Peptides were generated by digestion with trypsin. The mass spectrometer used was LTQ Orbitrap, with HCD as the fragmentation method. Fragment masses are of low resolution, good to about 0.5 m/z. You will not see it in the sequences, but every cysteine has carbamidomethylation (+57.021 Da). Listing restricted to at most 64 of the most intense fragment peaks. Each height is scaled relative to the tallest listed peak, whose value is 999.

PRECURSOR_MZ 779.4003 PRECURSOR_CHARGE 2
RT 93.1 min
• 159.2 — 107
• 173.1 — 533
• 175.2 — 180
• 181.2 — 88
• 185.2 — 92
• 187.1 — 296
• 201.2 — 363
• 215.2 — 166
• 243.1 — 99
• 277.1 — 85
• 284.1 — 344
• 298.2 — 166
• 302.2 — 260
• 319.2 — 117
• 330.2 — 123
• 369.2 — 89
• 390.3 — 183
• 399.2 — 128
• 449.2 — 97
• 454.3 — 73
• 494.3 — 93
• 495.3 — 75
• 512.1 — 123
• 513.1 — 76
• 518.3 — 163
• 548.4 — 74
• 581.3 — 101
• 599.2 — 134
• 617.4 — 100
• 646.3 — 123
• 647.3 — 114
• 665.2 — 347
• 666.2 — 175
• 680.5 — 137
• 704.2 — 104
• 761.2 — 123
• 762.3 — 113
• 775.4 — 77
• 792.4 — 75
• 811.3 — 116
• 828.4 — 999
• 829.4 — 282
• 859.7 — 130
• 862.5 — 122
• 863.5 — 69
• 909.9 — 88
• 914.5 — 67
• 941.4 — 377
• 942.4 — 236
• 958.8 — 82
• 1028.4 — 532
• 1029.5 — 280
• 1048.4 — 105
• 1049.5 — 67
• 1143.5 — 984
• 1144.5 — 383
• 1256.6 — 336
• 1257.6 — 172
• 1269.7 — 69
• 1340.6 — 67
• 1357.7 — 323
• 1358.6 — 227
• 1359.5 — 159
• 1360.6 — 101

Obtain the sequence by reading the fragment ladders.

Neutral mass 1556.786 Da (precursor m/z 779.4003, 2+).

The y series goes from the C-terminus, and its starting value is water plus a proton (19.018):
y1 175.2: +156.2 = R
y3 319.2: +144.0 = a gap that could be G + S
y4 390.3: +71.1 = A
y5 518.3: +128.0 = K/Q
y6 665.2: +146.9 = F
y7 828.4: +163.2 = Y
y8 941.4: +113.0 = L/I
y9 1028.4: +87.0 = S
y10 1143.5: +115.1 = D
y11 1256.6: +113.1 = L/I
y12 1357.7: +101.1 = T
What is left from the last y ion to MH+: 200.1 = a gap that could be A + E, or L/I + S, or T + V

b ladder as read from the N-terminus, with a proton (1.007) as the base:
b2 201.2: +200.2 = a gap that could be A + E, or L/I + S, or T + V
b3 302.2: +101.0 = T
b? 617.4: +315.2 = a gap that could be E + W

Result: [gap 200.2]TLDSLYF(K/Q)A[gap 144.0]R, incomplete where a mass is shown. Leu and Ile weigh the same, so both are written L.

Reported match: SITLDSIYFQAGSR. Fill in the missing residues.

200.2 Da is SI, whose residues add up to 200.116.
144.0 Da is GS, whose residues add up to 144.053.
Calculated mass 1556.783 Da; observed 1556.786 Da.

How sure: 0.99
Fragment matches: a2 173.1; y1 175.2; b2 201.2; b3-H2O 284.1; b3 302.2; y3 319.2; y4 390.3; b5-H2O 512.1; y5 518.3; b6-H2O 599.2; b6 617.4; y6 665.2; y6 M+1 666.2; y7-NH3 811.3; y7 828.4; y7 M+1 829.4; y8 941.4; y8 M+1 942.4; y9 1028.4; y9 M+1 1029.5; y10 1143.5; y10 M+1 1144.5; y11 1256.6; y11 M+1 1257.6; y12-NH3 1340.6; y12 1357.7; y12 M+1 1358.6